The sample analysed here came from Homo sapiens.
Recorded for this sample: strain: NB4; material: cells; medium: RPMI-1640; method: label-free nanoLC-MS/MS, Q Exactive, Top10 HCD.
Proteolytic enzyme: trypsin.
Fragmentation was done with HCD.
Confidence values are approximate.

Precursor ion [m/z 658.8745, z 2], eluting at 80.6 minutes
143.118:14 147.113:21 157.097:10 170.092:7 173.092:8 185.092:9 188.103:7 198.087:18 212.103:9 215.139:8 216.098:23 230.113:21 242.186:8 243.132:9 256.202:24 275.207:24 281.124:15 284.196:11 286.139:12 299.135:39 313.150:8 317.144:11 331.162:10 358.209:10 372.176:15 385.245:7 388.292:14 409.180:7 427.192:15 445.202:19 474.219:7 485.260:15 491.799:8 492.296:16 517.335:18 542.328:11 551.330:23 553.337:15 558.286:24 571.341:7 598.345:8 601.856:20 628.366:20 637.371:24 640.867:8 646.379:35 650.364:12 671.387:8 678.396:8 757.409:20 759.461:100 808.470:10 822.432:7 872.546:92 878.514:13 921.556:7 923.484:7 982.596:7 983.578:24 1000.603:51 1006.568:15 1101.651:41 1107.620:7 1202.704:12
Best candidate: (carb)-ATTQILEELKK [99%]
PTMs: carbamylation on the N-terminus
Elemental formula: C57H101N15O20
Explained intensity: 73%
Species: Homo sapiens
Observed mass: 1315.734 Da
Residues the ladder does not order: none
Identified fragments:
143.118 14 ?
147.113 21 y1
157.097 10 ?
170.092 7 ?
173.092 8 ?
185.092 9 ?
188.103 7 a2
198.087 18 b2-18
212.103 9 TQ-18 internal
215.139 8 LE-28 internal
216.098 23 b2
230.113 21 TQ internal
242.186 8 LK internal
243.132 9 LE internal
256.202 24 ?
275.207 24 y2
281.124 15 ?
284.196 11 ?
286.139 12 ?
299.135 39 b3-18
313.150 8 TTQ-18 internal
317.144 11 b3
331.162 10 TTQ internal
358.209 10 ?
372.176 15 LEE internal
385.245 7 ?
388.292 14 y3
409.180 7 ?
427.192 15 b4-18
445.202 19 b4
474.219 7 ?
485.260 15 ILEE internal
491.799 8 y8-18^2
492.296 16 y8-17^2
517.335 18 y4
542.328 11 y9-18^2
551.330 23 y9^2
553.337 15 ?
558.286 24 b5
571.341 7 ?
598.345 8 ?
601.856 20 y10^2
628.366 20 y5-18
637.371 24 ?
640.867 8 ?
646.379 35 y5
650.364 12 p-17^2
671.387 8 ?
678.396 8 ?
757.409 20 ?
759.461 100 y6
808.470 10 ?
822.432 7 ?
872.546 92 y7
878.514 13 ?
921.556 7 ?
923.484 7 ?
982.596 7 y8-18
983.578 24 y8-17
1000.603 51 y8
1006.568 15 ?
1101.651 41 y9
1107.620 7 ?
1202.704 12 y10